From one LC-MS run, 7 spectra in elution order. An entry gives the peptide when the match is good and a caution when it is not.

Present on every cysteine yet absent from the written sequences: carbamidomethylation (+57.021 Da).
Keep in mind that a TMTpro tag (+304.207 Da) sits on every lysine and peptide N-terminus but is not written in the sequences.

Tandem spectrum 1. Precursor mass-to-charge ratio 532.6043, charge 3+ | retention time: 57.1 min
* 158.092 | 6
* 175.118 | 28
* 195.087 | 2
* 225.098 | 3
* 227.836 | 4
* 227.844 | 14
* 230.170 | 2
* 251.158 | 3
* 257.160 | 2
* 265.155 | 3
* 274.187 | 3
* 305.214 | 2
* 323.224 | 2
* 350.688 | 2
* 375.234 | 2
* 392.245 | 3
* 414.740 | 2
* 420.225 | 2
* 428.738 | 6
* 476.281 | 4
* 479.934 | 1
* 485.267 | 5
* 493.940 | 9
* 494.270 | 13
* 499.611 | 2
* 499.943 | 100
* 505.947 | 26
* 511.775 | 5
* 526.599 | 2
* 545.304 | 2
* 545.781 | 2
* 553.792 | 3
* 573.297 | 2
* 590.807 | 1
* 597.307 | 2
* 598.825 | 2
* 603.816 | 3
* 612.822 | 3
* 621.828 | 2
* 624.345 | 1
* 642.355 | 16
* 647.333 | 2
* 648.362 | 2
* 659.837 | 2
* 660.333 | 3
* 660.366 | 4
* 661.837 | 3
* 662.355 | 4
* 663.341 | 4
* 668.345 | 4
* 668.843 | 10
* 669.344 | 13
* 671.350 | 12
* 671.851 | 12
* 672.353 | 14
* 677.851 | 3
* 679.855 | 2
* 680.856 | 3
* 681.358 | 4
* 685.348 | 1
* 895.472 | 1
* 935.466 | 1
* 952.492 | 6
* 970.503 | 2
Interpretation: SHGNRPS[Phospho]TTVR - 0.99
Elemental formula: C56[13C]7H108N21[15N]2O23P
Explained intensity: 50%
Bonds covered: 8 of 10
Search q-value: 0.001
Protein match: Katanin p60 ATPase-containing subunit A1 (KATNA1, O75449)
Position in protein: 125-135
Observed mass: 1594.791 Da
Peak assignments:
158.092 → y1-NH3
175.118 → y1
195.087 → internal HG
257.160 → y2-NH3
265.155 → b2^2
274.187 → y2
305.214 → tag ion
350.688 → b4^2
375.234 → y3
392.245 → b1
420.225 → b5-NH3^2
428.738 → b5^2
476.281 → y4
485.267 → y9-H3PO4^2
499.943 → p-H3PO4^3
511.775 → b7-H3PO4^2
526.599 → p-H2O^3
545.304 → y5-H3PO4
553.792 → y10-H3PO4^2
612.822 → b9-H3PO4^2
642.355 → y6-H3PO4
662.355 → b10-H3PO4^2

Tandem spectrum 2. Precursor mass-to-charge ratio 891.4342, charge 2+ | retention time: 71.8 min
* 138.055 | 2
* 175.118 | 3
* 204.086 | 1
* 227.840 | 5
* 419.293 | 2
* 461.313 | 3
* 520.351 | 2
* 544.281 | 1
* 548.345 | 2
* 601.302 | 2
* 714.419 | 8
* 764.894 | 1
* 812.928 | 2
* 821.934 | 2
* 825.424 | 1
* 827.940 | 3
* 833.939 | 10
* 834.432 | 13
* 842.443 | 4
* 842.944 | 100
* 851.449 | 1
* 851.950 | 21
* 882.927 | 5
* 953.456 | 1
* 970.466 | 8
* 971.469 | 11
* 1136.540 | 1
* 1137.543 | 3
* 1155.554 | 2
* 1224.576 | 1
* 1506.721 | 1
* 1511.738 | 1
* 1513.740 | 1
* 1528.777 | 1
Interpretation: RSPS[Phospho]PGSQGPAGSGR - 0.85
Elemental formula: C63[13C]7H118N23[15N]2O27P
Explained intensity: 15%
Bonds covered: 6 of 14
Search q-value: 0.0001
Protein match: Isoform 4 of RNA polymerase II subunit A C-terminal domain phosphatase (CTDP1, Q9Y5B0-4)
Position in protein: 830-844
Observed mass: 1780.854 Da
Peak assignments:
175.118 → y1
461.313 → b1
520.351 → a2
544.281 → y6
548.345 → b2
601.302 → y7
714.419 → b4-H3PO4
842.443 → p-H3PO4^2
970.466 → y11
1136.540 → y13-H3PO4

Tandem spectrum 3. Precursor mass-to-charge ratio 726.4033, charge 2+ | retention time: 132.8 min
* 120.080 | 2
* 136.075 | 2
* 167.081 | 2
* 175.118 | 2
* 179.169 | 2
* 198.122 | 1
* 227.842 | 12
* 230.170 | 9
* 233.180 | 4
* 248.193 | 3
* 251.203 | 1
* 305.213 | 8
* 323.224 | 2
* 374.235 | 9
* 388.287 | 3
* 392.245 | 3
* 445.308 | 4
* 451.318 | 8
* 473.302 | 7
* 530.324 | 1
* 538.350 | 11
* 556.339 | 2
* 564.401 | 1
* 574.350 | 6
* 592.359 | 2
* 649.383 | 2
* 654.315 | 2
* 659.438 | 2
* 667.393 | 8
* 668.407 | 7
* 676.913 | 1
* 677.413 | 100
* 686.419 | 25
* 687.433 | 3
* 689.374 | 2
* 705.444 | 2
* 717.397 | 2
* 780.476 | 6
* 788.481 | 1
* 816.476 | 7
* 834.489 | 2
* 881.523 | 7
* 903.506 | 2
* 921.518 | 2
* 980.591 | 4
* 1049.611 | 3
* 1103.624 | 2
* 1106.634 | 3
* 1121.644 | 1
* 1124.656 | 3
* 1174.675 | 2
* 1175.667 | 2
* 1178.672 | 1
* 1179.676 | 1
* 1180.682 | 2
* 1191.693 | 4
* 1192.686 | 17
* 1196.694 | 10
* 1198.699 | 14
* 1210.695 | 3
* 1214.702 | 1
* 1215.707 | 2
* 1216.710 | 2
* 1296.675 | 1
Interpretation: S[Phospho]VTLESK - 0.99
Elemental formula: C48[13C]14H109N10[15N]4O22P
Explained intensity: 50%
Bonds covered: 6 of 6
Protein match: Small ribosomal subunit protein uS9m (MRPS9, P82933)
Position in protein: 247-253
Observed mass: 1450.792 Da
Peak assignments:
305.213 → tag ion
451.318 → y1
473.302 → b2-H3PO4
538.350 → y2
574.350 → b3-H3PO4
649.383 → y3-H2O
654.315 → b3-H2O
667.393 → y3
677.413 → p-H3PO4^2
687.433 → b4-H3PO4
717.397 → p-H2O^2
780.476 → y4
816.476 → b5-H3PO4
881.523 → y5
903.506 → b6-H3PO4
980.591 → y6

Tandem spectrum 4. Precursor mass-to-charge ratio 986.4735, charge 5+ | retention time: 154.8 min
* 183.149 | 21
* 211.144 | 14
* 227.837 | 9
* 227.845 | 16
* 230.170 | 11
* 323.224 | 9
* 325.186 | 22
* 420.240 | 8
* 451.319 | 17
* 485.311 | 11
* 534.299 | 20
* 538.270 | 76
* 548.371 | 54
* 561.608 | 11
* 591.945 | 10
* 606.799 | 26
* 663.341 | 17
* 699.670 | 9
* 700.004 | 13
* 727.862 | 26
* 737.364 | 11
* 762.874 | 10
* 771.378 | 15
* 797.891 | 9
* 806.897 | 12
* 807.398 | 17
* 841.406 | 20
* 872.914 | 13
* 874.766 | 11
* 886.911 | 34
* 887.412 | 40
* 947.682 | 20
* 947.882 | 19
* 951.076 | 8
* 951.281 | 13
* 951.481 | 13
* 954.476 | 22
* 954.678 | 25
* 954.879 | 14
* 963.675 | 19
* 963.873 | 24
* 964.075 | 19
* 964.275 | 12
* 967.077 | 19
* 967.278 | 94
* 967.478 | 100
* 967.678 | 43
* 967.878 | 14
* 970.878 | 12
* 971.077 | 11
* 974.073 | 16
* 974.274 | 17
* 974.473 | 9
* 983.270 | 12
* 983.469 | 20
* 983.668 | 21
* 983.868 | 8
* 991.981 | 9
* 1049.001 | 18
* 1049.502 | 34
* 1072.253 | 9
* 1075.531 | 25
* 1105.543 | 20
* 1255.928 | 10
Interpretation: DREGPTDHLESACPLNLPLQNNHTAADM[Oxidation]YLS[Phospho]PVRS[Phospho]PK - 0.45 or DREGPTDHLESACPLNLPLQNNHT[Phospho]AADM[Oxidation]YLSPVRS[Phospho]PK - 0.35
The peaks do not settle the modification site.
Protein match: Retinoblastoma-associated protein (RB1, P06400)
Position in protein: 578-614
Observed mass: 4927.331 Da
Peak assignments (first sequence):
325.186 → internal PLN
420.240 → b1
451.319 → y1
485.311 → y6-H3PO4^2
534.299 → y6^2
538.270 → b7^2
548.371 → y2
606.799 → b8^2
663.341 → b9^2
699.670 → b16^3
700.004 → b16^3 13C
727.862 → b10^2
737.364 → b17^3
771.378 → b11^2
797.891 → b12-H2O^2
806.897 → b12^2
807.398 → b12^2 13C
886.911 → b13^2
887.412 → b13^2 13C
983.469 → b15-NH3^2
991.981 → b15^2
1049.001 → b16^2
1049.502 → b16^2 13C
1075.531 → b7
1105.543 → b17^2

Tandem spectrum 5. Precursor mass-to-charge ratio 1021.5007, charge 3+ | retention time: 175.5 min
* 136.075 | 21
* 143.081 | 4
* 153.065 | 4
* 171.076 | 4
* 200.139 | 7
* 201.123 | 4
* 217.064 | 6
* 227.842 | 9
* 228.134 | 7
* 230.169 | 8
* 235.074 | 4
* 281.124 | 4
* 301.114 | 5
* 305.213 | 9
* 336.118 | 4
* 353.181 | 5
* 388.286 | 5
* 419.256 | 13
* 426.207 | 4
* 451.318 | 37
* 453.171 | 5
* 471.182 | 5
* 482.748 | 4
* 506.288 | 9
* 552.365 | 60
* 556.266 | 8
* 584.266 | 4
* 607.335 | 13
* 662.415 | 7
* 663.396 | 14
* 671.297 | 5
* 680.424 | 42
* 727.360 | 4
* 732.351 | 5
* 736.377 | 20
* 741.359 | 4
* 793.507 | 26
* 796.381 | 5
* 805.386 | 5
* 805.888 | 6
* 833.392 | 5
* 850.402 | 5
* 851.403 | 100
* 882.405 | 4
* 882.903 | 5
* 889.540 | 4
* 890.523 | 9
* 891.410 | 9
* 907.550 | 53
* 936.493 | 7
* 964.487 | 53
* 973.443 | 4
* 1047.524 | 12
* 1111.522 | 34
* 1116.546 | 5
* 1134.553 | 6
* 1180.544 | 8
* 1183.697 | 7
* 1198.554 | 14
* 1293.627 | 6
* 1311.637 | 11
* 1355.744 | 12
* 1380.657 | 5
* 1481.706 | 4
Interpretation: NSTEDIM[Oxidation]SLS[Phospho]TQGDYINLQTK - 0.80 or NSTEDIM[Oxidation]SLST[Phospho]QGDYINLQTK - 0.20
The peaks do not settle the modification site.
Protein match: Ras-related protein Rab-7L1 (RAB29, O14966)
Position in protein: 176-196
Observed mass: 3061.480 Da
Peak assignments (first sequence):
136.075 → immonium Y
200.139 → internal IN-CO
201.123 → internal SL
217.064 → internal M[Oxidation]S-H2O
228.134 → internal IN
235.074 → internal M[Oxidation]S
301.114 → internal QGD
305.213 → tag ion
336.118 → internal GDY
419.256 → b1
451.318 → y1
506.288 → b2
552.365 → y2
607.335 → b3
662.415 → y3-H2O
663.396 → y3-NH3
680.424 → y3
736.377 → b4
793.507 → y4
833.392 → b5-H2O
851.403 → b5
889.540 → y5-H2O
890.523 → y5-NH3
907.550 → y5
936.493 → a6
964.487 → b6
1047.524 → b7-CH4SO
1111.522 → b7
1134.553 → b8-CH4SO
1180.544 → b8-H2O
1183.697 → y7
1198.554 → b8
1293.627 → b9-H2O
1311.637 → b9
1355.744 → y9
1380.657 → b10-H3PO4
1481.706 → b11-H3PO4

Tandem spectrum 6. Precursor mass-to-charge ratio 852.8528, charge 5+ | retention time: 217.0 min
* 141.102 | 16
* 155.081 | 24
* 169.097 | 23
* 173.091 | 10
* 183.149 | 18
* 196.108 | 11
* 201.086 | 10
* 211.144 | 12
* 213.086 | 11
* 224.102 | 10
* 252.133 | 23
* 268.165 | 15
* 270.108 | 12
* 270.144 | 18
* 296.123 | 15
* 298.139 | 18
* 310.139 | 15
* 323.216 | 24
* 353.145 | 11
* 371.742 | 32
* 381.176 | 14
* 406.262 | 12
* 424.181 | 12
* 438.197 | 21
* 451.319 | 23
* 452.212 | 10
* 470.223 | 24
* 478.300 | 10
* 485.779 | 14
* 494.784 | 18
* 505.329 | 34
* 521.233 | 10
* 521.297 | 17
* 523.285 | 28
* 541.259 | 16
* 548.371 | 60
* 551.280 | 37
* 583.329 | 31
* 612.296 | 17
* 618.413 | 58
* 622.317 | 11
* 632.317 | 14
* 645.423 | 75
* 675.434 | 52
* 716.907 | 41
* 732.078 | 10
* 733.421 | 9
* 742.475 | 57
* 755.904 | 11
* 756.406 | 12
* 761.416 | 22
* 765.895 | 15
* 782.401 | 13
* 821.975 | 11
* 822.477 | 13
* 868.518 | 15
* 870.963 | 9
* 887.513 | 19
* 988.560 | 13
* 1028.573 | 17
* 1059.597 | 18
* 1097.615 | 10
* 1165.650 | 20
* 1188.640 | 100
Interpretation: TVLGPDTAEPATAEAAVAPPDAGLPLPGLPAEGS[Phospho]PPPK - 0.90
Elemental formula: C176[13C]14H306N41[15N]4O62P
Explained intensity: 79%
Bonds covered: 15 of 37
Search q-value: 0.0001
Protein match: A-kinase anchor protein 1, mitochondrial (AKAP1, Q92667)
Position in protein: 396-433
Observed mass: 4259.228 Da
Peak assignments:
141.102 → internal PA-CO
155.081 → internal GP
169.097 → internal PA
173.091 → internal TA
183.149 → internal LP-CO
201.086 → internal AE
211.144 → internal LP
213.086 → internal PD
252.133 → internal PAT-H2O
268.165 → internal LGP
270.108 → internal GPD
270.144 → internal PAT
298.139 → internal AEP
310.139 → internal PPD
323.216 → y3^2
371.742 → y4^2
381.176 → internal APPD
406.262 → b1
438.197 → internal PPDAG
451.319 → y1
470.223 → internal PATAE
478.300 → internal PLPGL
505.329 → b2
541.259 → internal PATAEA
548.371 → y2
551.280 → internal PPDAGL
583.329 → y9-H3PO4^2
618.413 → b3
632.317 → y9^2
645.423 → y3
675.434 → b4
716.907 → y12-H3PO4^2
742.475 → y4
765.895 → y12^2
821.975 → y14-H3PO4^2
822.477 → y14-H3PO4^2 13C
868.518 → y6-H3PO4
870.963 → y14^2
887.513 → b6
988.560 → b7
1059.597 → b8
1165.650 → y9-H3PO4
1188.640 → b9

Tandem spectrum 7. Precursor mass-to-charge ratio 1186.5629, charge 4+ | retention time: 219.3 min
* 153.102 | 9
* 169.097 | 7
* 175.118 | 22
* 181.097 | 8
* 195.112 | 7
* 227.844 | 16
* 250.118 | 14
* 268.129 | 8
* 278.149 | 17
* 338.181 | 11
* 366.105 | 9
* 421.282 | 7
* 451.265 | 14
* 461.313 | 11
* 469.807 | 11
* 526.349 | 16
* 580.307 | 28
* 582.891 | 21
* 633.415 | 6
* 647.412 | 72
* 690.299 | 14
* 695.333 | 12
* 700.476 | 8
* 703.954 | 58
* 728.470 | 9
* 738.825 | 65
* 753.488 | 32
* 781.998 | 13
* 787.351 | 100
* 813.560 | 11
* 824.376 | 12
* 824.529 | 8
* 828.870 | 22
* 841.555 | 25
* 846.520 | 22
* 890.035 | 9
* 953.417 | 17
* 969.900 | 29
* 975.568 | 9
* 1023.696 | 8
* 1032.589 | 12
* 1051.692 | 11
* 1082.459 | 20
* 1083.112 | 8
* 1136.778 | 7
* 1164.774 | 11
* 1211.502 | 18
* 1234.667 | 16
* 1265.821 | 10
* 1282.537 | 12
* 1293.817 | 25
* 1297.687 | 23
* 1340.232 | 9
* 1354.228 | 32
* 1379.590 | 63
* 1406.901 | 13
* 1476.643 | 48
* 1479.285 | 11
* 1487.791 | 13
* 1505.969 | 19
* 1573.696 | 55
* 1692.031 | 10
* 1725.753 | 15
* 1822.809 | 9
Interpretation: RPAVLPLLELVGESGNNTSTDGS[Phospho]LPST[Phospho]PPPAEEEEDELYR - 0.70 or RPAVLPLLELVGESGNNTS[Phospho]TDGSLPST[Phospho]PPPAEEEEDELYR - 0.10 or RPAVLPLLELVGESGNNTST[Phospho]DGSLPST[Phospho]PPPAEEEEDELYR - 0.05 or RPAVLPLLELVGESGNNTSTDGS[Phospho]LPS[Phospho]TPPPAEEEEDELYR - 0.05
The peaks do not settle the modification site.
Protein match: Induced myeloid leukemia cell differentiation protein Mcl-1 (MCL1, Q07820)
Position in protein: 137-176
Observed mass: 4742.222 Da
Peak assignments (first sequence):
169.097 → internal PA
175.118 → y1
195.112 → internal PP
338.181 → y2
366.105 → internal PST[Phospho]
421.282 → b5^2
451.265 → y3
461.313 → b1
469.807 → b6^2
526.349 → b7^2
580.307 → y4
582.891 → b8^2
647.412 → b9^2
690.299 → y11^2
695.333 → y5
700.476 → a4
703.954 → b10^2
728.470 → b4
738.825 → y12^2
753.488 → b11^2
781.998 → b12^2
787.351 → y13^2
813.560 → a5
824.376 → y6
824.529 → b5-NH3
828.870 → y14-H3PO4^2
841.555 → b5
846.520 → b13^2
890.035 → b14^2
953.417 → y7
969.900 → y16^2
975.568 → b16^2
1023.696 → a7
1032.589 → b17^2
1051.692 → b7
1082.459 → y8
1083.112 → b18^2
1136.778 → a8
1164.774 → b8
1211.502 → y9
1234.667 → b21^2
1265.821 → a9
1282.537 → y10
1293.817 → b9
1297.687 → b23-H3PO4^2
1354.228 → b24-H3PO4^2
1379.590 → y11
1406.901 → b10
1476.643 → y12
1505.969 → b11
1573.696 → y13
1692.031 → b13

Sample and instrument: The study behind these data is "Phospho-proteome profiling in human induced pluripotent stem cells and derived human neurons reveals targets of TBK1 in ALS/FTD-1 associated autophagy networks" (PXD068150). Source species: Homo sapiens. Sample conditions: method: TMTpro 18-plex, Orbitrap HCD MS2. Peptides were generated by digestion with trypsin. Tandem mass spectra were obtained by HCD.